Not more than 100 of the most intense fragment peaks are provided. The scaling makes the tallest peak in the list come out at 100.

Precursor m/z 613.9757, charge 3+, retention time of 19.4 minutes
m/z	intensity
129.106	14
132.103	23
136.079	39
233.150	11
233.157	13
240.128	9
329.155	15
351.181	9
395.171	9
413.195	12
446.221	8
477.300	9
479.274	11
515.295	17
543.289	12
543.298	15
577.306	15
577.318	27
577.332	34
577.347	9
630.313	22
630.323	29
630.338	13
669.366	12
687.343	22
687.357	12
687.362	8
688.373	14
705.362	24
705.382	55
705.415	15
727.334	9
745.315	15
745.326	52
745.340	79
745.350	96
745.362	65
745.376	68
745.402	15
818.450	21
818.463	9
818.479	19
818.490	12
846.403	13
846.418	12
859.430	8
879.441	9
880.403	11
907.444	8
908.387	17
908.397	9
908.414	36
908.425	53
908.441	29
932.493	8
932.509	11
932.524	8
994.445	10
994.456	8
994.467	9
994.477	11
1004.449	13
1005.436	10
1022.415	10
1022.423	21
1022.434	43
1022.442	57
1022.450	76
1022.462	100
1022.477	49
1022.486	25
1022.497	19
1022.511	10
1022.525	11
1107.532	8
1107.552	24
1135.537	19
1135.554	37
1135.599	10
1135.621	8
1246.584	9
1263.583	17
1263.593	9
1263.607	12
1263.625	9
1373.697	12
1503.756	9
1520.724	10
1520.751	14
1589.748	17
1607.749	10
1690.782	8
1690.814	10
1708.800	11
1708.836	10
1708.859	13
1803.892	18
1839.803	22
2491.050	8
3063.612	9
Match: DGRTLSDYNIQKESTL, very high
Precursor mass error: +2.3 ppm
Explained intensity: 31%
Peaks accounted for:
132.103: y1+
233.150: y2+
329.155: b3+
446.221: int(KEST)
515.295: a5+
543.289: b5+
577.318: y5+
630.323: b6+
687.343: b12-H2O++
687.362: y6-H2O+
705.382: y6+
727.334: b7-H2O+
745.350: b7+
818.463: y7+
846.403: b15-NH3++
908.414: b8+
932.509: y8+
994.456: a9+
1004.449: b9-H2O+
1005.436: b9-NH3+
1022.450: b9+
1107.552: a10+
1135.537: b10+
1246.584: b11-NH3+
1263.593: b11+
1373.697: b12-H2O+
1520.724: b13+
1589.748: b14-H2O+
1607.749: b14+
1690.814: b15-H2O+
1708.800: b15+

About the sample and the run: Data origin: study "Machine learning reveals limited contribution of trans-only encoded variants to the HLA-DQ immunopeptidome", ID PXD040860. Sample: Homo sapiens. Experimental condition: run type: fraction series; strain: IHW09100; material: HLA-homozygous B lymphoblastoid cells; medium: RPMI with 15% fetal bovine serum and sodium pyruvate; extract: HLA-DQ-bound peptides (SPVL3 antibody affinity eluate); fraction: RP-HPLC fraction 19. The workflow contained no protease digestion step. These spectra were measured on TripleTOF 5600.